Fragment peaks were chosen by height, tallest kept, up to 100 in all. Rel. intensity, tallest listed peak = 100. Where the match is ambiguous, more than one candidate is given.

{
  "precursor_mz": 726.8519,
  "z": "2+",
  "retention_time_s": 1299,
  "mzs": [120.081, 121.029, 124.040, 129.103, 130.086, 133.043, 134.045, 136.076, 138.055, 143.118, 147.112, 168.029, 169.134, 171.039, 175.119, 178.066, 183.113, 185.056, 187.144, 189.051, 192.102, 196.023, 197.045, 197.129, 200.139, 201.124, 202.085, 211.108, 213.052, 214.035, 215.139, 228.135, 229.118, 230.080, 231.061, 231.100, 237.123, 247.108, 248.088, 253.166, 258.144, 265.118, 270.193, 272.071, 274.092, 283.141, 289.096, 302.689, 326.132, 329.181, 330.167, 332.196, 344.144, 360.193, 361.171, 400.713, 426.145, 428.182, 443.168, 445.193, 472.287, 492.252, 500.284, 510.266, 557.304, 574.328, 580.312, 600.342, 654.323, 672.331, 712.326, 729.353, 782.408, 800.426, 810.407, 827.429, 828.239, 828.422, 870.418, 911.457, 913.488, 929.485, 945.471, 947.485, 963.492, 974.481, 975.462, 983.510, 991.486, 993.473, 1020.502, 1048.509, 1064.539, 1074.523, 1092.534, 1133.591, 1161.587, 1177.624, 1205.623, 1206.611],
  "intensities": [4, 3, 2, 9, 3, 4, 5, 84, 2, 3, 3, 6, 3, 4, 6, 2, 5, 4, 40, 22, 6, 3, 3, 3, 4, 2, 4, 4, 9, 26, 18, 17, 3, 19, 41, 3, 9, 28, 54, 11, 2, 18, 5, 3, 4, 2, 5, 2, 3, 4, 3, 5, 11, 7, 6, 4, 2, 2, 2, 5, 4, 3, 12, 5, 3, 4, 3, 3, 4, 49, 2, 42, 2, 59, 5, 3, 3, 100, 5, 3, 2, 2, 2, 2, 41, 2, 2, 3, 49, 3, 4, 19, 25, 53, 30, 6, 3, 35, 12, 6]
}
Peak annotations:
ion	m/z
y1	134.045
immonium Y	136.076
TL-CO internal	187.144
TL-H2O internal	197.129
LN-CO internal	200.139
TL internal	215.139
LN internal	228.135
y2-H2O	230.080
y2-NH3	231.061
TE internal	231.100
YT-CO internal	237.123
YT-H2O internal	247.108
y2	248.088
b2-NH3	253.166
YT internal	265.118
b2	270.193
TLN internal	329.181
y3-NH3	344.144
y3	361.171
y4-NH3	445.193
a4	472.287
b4	500.284
b5	557.304
b6-H2O	654.323
b6	672.331
b7-NH3	712.326
b7	729.353
a8	800.426
b8-H2O	810.407
b8	828.422
a9	963.492
b9	991.486
a10	1064.539
b10-H2O	1074.523
b10	1092.534
a11	1177.624
b11	1205.623
Best candidate: LRTEGDGVYTLND
How sure: 0.99
Next best: none
Mods: none
Molecular formula: C61H97N17O24
Error: +0.0 ppm
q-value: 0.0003
Observed mass: 1451.689 Da
Peptide ends: one end was not made by the enzyme
Residues the ladder does not order: L1-R2, T3-E4

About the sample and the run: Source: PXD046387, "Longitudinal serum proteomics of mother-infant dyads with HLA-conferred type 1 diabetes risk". The analysed material came from Homo sapiens. Conditions of this sample: material: serum; clinical group: HLA-conferred type 1 diabetes risk; time: time of delivery. Enzyme used for proteolysis: trypsin. Data were collected with HCD fragmentation on Q Exactive HF.